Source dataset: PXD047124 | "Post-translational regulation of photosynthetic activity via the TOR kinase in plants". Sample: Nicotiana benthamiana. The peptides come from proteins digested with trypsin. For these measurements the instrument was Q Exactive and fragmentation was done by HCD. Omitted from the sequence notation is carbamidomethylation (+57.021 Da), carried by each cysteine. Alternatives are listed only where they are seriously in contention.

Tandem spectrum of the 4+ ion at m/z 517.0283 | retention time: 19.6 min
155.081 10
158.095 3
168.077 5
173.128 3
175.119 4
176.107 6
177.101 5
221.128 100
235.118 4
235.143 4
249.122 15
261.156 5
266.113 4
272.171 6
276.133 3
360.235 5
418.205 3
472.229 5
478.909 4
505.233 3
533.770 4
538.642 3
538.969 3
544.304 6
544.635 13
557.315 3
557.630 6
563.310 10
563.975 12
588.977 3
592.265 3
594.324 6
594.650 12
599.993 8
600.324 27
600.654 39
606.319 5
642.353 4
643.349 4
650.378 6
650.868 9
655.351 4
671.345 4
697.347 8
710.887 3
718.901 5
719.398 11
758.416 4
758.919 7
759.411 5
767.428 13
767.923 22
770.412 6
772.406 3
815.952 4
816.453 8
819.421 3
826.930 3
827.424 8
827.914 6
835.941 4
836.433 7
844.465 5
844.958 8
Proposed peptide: TFQGPPHGIQVERDKLNK as its M+1 isotope
Estimated probability: 55%
Not ruled out: TFQGPPHGIQ[Deamidated]VERDKLNK (confidence 15%); TFQ[Deamidated]GPPHGIQVERDKLNK (confidence 10%)
Measured neutral mass: 2064.084 Da (M+1 peak)
Fragment annotation under the best match: a(2) 221.128, y(13)^2 isotope 767.923, b(2) 249.122, y(13)^2 767.428, y(14)^3 isotope 544.635, y(12)^2 isotope 719.398, y(15)^3 563.310, y(14)^2 isotope 816.453, y(13)-17^2 758.919, y(11)^2 650.378, y(14)^3 544.304, y(15)^2 844.465, y(2) 261.156, y(12)^2 718.901, y(14)^2 815.952, y(13)-18^2 758.416